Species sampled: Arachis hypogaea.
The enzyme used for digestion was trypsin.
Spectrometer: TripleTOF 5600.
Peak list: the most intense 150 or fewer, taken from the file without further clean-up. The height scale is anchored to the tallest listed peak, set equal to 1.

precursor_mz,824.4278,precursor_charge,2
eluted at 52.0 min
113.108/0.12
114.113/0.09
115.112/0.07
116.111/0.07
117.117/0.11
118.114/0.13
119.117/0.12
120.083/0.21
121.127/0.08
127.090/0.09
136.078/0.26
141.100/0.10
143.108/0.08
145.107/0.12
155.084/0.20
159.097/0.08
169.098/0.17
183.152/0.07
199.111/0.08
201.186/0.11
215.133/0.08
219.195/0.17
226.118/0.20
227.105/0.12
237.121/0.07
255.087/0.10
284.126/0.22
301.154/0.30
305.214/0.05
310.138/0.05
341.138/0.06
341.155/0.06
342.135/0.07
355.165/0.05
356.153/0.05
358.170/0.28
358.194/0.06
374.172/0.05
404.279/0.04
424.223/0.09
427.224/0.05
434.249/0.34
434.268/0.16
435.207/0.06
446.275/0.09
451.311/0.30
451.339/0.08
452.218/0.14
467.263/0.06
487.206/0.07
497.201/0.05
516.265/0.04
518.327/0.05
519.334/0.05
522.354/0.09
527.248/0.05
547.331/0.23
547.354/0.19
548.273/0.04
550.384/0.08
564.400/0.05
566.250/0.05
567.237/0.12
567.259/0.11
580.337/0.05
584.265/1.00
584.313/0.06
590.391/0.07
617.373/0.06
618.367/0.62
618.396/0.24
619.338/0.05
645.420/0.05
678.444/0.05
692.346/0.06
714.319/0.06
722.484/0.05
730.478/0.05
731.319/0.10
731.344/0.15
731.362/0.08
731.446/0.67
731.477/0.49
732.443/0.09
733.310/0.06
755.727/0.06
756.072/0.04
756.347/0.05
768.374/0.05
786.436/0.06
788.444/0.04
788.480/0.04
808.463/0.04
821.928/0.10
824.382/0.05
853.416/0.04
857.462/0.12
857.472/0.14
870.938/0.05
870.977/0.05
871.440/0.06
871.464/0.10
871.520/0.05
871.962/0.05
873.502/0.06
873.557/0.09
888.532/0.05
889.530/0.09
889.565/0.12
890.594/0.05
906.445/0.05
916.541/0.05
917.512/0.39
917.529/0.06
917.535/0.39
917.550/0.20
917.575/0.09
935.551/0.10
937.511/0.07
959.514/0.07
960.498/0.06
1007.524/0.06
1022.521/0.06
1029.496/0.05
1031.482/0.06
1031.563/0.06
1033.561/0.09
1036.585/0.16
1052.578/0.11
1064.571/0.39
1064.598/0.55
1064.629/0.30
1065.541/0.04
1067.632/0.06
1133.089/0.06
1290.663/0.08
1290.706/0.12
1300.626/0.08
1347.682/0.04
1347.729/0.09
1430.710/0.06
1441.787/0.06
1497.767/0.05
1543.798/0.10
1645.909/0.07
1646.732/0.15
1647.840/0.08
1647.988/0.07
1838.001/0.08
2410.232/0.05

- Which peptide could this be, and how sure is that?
  [iTRAQ8plex]-EIALWFPEGPAN
Posterior probability: 0.99

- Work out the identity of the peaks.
  y3+: 301.154
y4+: 358.170
y5+: 487.206
y6+: 584.265
y7+: 731.344
b1+: 434.249
b2+: 547.331
b3+: 618.367
b4+: 731.446
b5+: 917.535
b6+: 1064.598
b8+: 1290.706
b9+: 1347.729
y3-NH3+: 284.126
y4-NH3+: 341.138
y6-H2O+: 566.250
y6-NH3+: 567.237
y7-NH3+: 714.319
b11-H2O+: 1497.767
a3+: 590.391
internal GPA: 226.118
reporter ion: 113.108
reporter ion: 114.113
reporter ion: 115.112
reporter ion: 116.111
reporter ion: 117.117
reporter ion: 118.114
reporter ion: 119.117
b4+ 13C: 732.443

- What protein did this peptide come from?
  Nucleoside diphosphate kinase (Ahy_A09g045992, Q45W80), residues 127 to 138 (not unique: other genes encoding it, 1).

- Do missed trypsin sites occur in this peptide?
  No missed cleavages.

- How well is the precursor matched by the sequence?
  Expected m/z 824.4378; deviation -12.2 ppm.

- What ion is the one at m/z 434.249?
  m/z 434.249 is b1+: the first residue (E), charge 1+.